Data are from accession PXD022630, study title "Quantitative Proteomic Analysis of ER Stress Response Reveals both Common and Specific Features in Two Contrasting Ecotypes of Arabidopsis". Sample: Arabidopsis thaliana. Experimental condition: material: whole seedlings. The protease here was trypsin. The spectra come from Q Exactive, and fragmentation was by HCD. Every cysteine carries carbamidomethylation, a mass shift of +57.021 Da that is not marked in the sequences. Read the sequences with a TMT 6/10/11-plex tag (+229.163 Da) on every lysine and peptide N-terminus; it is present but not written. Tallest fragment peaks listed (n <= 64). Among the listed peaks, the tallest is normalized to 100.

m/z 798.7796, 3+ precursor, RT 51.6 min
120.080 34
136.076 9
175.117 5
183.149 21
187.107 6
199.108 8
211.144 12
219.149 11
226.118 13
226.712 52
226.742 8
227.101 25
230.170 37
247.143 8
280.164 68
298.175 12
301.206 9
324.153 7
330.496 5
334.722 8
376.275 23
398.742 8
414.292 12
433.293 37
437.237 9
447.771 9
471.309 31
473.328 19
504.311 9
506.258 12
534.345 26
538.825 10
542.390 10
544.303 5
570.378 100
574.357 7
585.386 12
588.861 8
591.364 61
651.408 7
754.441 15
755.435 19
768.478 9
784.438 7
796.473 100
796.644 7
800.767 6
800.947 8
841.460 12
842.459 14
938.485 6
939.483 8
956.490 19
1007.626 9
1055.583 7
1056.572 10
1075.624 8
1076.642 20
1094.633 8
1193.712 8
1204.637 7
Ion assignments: y1 +K (376.275), y2 +G (433.293), y3 +T (534.345), y4 +G (591.364), y5 +Y (754.441), y6 +S (841.460), y7 +D (956.490), b1 +A (301.206), b2 +I (414.292), b3 +G (471.309), b4 +V (570.378), b6 +PE (796.473), y7-H2O (938.485), b9-H2O (1075.624), a4 (542.390), a6 (768.478), internal PL-CO (183.149), internal SV (187.107), internal PE-CO (199.108), internal PL (211.144), internal VF-CO (219.149), internal PE (227.101), internal VF (247.143), internal PLS-H2O (280.164), internal PLS (298.175), internal PEP (324.153), internal PEPL (437.237), F immonium (120.080), Y immonium (136.076), tag ion (230.170), y7-H2O isotope (939.483)
Best candidate: AIGVPEPLSVFVDSYGTGK (confidence 99%)
Modifications: only the fixed ones | Mass error: -3.3 ppm | Explained intensity: 70% | Backbone bonds with an ion: 12 of 18 | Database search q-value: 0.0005 | Protein: S-adenosylmethionine synthase 4 (METK4, Q9LUT2) | Taxon: Arabidopsis thaliana | Observed mass: 2393.317 Da | Stretches of unproven order: P5-E6, P7-V12